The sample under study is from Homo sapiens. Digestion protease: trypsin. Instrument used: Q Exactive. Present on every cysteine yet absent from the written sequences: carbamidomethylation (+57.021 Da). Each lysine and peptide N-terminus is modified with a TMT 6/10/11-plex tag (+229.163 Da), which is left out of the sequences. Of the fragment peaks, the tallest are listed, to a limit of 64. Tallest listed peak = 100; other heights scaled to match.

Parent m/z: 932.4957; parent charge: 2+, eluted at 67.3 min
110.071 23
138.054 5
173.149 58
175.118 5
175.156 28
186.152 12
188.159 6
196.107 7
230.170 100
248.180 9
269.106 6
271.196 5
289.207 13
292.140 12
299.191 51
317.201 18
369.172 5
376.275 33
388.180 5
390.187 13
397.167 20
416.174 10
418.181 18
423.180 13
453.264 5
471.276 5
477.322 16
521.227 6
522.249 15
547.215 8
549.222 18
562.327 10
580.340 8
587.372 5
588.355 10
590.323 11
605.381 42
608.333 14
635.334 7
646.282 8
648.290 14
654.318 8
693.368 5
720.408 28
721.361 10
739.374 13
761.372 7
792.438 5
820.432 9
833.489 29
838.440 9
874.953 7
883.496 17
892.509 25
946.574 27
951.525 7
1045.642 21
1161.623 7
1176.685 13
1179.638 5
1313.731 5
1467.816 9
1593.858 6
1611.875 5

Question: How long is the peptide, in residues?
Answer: A total of 12 residues.

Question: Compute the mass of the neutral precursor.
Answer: The m/z less the proton mass (1.00728), all multiplied by 2, is 1862.977 Da.

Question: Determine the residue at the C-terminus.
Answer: Lysine (K).

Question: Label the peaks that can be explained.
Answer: 376.28 [y(1) +K], 477.32 [y(2) +T], 605.38 [y(3) +Q], 720.41 [y(4) +D], 833.49 [y(5) +L], 946.57 [y(6) +I], 1045.64 [y(7) +V], 1176.69 [y(8) +M], 1313.73 [y(9) +H], 1467.82 [y(11) +PG], 397.17 [b(1) +S[Phospho]], 587.37 [y(3)-H2O], 588.36 [y(3)-NH3], 453.26 [b(3)-H3PO4], 590.32 [b(4)-H3PO4], 721.36 [b(5)-H3PO4], 820.43 [b(6)-H3PO4], 1161.62 [b(9)-H3PO4], 369.17 [a(1)], 883.50 [p-H3PO4++], 292.14 [internal-PGH], 423.18 [internal-PGHM], 522.25 [internal-PGHMV], 635.33 [internal-PGHMVI], 110.07 [H immonium], 230.17 [tag ion]

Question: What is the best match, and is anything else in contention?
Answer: S[Phospho]PGHMVILDQTK
Posterior probability: 99%

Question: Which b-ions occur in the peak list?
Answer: b1.

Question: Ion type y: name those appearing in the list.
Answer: y1, y2, y3, y4, y5, y6, y7, y8, y9 and y11.

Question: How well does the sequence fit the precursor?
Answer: Using the theoretical m/z of 932.4938, one obtains an error of +2.0 ppm.

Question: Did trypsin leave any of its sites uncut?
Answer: Zero missed sites.